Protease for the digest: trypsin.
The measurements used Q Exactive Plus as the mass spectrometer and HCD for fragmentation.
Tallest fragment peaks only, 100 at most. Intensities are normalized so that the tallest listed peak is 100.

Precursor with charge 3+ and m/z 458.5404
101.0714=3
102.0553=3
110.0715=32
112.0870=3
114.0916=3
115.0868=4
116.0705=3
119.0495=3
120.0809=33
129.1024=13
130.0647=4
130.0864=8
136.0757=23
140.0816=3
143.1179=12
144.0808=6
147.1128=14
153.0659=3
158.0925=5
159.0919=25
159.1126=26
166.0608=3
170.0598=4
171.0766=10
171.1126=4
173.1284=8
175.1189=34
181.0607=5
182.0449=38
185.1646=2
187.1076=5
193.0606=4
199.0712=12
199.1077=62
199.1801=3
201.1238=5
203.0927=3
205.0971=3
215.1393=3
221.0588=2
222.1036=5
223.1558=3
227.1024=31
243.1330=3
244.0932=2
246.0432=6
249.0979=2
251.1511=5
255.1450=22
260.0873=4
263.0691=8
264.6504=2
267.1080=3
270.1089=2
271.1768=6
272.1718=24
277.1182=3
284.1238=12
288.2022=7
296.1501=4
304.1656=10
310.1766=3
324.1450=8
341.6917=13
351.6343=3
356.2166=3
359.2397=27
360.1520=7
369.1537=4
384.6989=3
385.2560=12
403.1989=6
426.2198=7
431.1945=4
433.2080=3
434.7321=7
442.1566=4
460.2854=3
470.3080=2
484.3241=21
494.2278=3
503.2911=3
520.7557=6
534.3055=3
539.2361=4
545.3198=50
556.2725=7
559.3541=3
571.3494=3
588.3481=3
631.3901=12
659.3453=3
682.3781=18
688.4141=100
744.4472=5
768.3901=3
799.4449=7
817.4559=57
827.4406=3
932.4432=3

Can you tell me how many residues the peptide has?
Residue count: 11.

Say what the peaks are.
175.12 y_1+ +R, 288.20 y_2+ +L, 359.24 y_3+ +A, 545.32 y_4+ +W, 682.38 y_5+ +H, 341.69 y_5++, 434.73 y_6++ +W, 520.76 y_8++ +GD, 556.27 y_9++ +A, 263.07 b_2+ +DM[Oxidation], 158.09 y_1-NH3+, 271.18 y_2-NH3+, 264.65 y_4-NH3++, 426.22 y_6-NH3++, 199.07 b_2-CH4SO+, 270.11 b_3-CH4SO+, 442.16 b_5-CH4SO+, 244.09 int AGD, 110.07 H immonium, 112.09 R-NH3 immonium, 159.09 W immonium

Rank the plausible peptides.
DM[Oxidation]AGDWHWALR (99%)

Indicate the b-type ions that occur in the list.
b2.